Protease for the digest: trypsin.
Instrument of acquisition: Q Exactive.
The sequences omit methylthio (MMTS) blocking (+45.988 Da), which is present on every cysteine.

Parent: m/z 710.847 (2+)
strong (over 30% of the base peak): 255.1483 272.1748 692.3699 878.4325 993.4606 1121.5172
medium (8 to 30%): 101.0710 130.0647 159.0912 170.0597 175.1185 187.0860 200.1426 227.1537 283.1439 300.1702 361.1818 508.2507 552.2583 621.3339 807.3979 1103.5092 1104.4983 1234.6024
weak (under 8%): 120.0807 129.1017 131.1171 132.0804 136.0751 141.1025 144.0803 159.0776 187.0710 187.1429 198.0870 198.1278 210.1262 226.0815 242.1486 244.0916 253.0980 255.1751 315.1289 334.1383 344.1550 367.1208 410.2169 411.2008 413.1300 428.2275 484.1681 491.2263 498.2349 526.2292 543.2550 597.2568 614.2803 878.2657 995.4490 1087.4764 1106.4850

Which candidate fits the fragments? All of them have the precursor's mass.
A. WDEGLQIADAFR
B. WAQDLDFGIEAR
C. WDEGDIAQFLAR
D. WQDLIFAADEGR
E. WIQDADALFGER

E, which is WIQDADALFGER. The matched b and y ions number 4 for A, 4 for B, 2 for C, 5 for D and 13 for E.

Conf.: very high, 99%
Peaks accounted for:
101.0710  imm Q
120.0807  imm F
159.0776  int(DA-CO)
159.0912  imm W
175.1185  y1+
187.0710  int(DA)
242.1486  int(IQ)
244.0916  int(QD)
272.1748  a2+
300.1702  b2+
315.1289  int(QDA)
334.1383  int(FGE)
344.1550  y3-NH3+
361.1818  y3+
410.2169  b3-H2O+
411.2008  b3-NH3+
428.2275  b3+
491.2263  y4-NH3+
508.2507  y4+
526.2292  b4-NH3+
543.2550  b4+
552.2583  y10-H2O++
621.3339  y5+
692.3699  y6+
807.3979  y7+
878.4325  y8+
993.4606  y9+
1103.5092  y10-H2O+
1104.4983  y10-NH3+
1121.5172  y10+
1234.6024  y11+